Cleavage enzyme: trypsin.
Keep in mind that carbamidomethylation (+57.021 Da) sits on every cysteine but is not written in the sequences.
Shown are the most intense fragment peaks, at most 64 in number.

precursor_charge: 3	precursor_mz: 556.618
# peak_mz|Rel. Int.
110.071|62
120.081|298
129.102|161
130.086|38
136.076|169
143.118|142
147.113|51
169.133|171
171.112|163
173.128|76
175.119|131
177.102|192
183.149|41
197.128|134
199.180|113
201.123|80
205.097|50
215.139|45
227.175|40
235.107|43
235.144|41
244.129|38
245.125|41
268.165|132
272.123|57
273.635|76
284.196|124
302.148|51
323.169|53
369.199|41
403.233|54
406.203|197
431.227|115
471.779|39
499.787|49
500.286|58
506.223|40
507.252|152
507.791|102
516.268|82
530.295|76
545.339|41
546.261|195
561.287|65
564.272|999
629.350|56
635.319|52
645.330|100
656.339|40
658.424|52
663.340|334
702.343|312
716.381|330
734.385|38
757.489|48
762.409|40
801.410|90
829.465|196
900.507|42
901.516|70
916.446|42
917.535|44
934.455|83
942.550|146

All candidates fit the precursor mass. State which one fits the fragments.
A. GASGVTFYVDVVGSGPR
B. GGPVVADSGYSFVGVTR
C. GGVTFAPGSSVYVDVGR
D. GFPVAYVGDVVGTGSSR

Answer: D (GFPVAYVGDVVGTGSSR).

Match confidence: 99%
Peak assignments: F immonium 120.081, Y immonium 136.076, internal VA-28 143.118, internal PV-28 169.133, internal VA 171.112, y1 175.119, a2 177.102, internal PV 197.128, b2 205.097, internal AY 235.107, y2-17 245.125, internal PVA 268.165, internal VGD 272.123, y6-18(2+) 273.635, b3 302.148, y7-18(2+) 323.169, y4 406.203, internal PVAY 431.227, y5 507.252, internal PVAYV 530.295, y6-18 546.261, y6 564.272, b6 635.319, y7-18 645.330, y7 663.340, b7-18 716.381, b7 734.385, y8 762.409, y10-18 916.446, y10 934.455